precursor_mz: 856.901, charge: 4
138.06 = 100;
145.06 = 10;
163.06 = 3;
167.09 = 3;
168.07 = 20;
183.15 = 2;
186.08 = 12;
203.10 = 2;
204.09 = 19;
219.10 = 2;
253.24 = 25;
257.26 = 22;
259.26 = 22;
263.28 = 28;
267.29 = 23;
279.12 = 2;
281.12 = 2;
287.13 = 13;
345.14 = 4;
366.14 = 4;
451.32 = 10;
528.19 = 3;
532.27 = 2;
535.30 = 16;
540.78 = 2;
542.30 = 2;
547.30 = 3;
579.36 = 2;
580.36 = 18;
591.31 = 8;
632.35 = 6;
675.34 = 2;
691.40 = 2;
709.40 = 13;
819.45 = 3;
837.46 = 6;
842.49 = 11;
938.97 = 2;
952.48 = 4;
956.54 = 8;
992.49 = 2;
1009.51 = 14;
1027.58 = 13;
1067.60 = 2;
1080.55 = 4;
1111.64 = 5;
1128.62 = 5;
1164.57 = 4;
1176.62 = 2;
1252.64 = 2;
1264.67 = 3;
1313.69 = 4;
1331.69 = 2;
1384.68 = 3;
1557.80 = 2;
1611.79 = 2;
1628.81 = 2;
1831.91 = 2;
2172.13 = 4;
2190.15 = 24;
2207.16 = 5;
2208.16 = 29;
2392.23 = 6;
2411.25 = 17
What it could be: {"(tmtpro)-TEPPLN(HexNAc2Hex5)ATAGDQEEK(tmtpro)": "highly likely"}
Elemental formula: C128[13C]14H232N22[15N]4O69
Explained intensity: 59%
Bonds covered: 12 of 14
Neutral mass: 3423.575 Da
Residues the ladder does not order: T1-E2, P4-L5
Interpreted peaks: 138.06 -> oxonium HexNAc fragment, 168.07 -> oxonium HexNAc-2H2O, 186.08 -> oxonium HexNAc-H2O, 204.09 -> oxonium HexNAc, 345.14 -> internal TAGD, 366.14 -> oxonium HexHexNAc, 451.32 -> y1+, 528.19 -> oxonium Hex2HexNAc, 535.30 -> b2+, 540.78 -> y7++, 580.36 -> y2+, 632.35 -> b3+, 691.40 -> y3-H2O+, 709.40 -> y3+, 819.45 -> y4-H2O+, 837.46 -> y4+, 842.49 -> b5+, 952.48 -> y5+, 956.54 -> b6+, 992.49 -> y6-NH3+, 1009.51 -> y6+, 1027.58 -> b7+, 1080.55 -> y7+, 1128.62 -> b8+, 1164.57 -> y8-NH3+, 1252.64 -> y9+, 1611.79 -> b13-NH3+, 1628.81 -> b13+, 2208.16 -> Y0+, 2411.25 -> Y1+

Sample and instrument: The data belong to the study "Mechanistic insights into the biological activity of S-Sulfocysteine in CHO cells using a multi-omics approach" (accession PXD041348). organism=Cricetulus griseus. Conditions of this sample: run type: fraction series; strain: CHO-K1 GS; material: cells; extract: tryptic peptides, high pH reversed-phase fraction; fraction: fraction 1. Enzyme: trypsin. The experiment used timsTOF Pro as its mass spectrometer.